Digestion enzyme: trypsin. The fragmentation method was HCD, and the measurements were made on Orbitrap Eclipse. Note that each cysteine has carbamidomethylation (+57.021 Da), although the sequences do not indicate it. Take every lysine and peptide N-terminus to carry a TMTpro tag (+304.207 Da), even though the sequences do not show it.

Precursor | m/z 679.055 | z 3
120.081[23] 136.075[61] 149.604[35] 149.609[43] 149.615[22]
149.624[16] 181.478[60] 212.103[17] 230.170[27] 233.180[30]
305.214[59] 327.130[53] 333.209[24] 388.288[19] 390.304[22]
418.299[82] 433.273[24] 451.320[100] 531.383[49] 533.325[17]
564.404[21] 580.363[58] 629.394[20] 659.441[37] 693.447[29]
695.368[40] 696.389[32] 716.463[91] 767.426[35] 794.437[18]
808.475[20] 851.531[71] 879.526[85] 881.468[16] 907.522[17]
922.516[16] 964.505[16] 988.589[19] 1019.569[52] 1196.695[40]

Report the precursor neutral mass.
By the relation M = (m/z − 1.00728) × 3, M is 2034.143 Da.

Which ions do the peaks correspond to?
451.320 (y1 +K), 580.363 (y2 +E), 693.447 (y3 +I), 808.475 (y4 +D), 922.516 (y5 +N), 1019.569 (y6 +P), 418.299 (b1 +L), 531.383 (b2 +L), 659.441 (b3 +Q), 716.463 (b4 +G), 879.526 (b5 +Y), 390.304 (a1), 851.531 (a5), 212.103 (int. PN), 327.130 (int. PND), 136.075 (immonium Y), 305.214 (tag ion)

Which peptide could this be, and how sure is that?
#1 LLQGYHPNDIEK 0.99

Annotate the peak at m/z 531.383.
m/z 531.383 represents b2, namely the first 2 residues (LL), charge 1+.

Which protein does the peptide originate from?
Dystonin (DST, Q03001, Homo sapiens), residues 349 to 360 (shared; other genes: 1).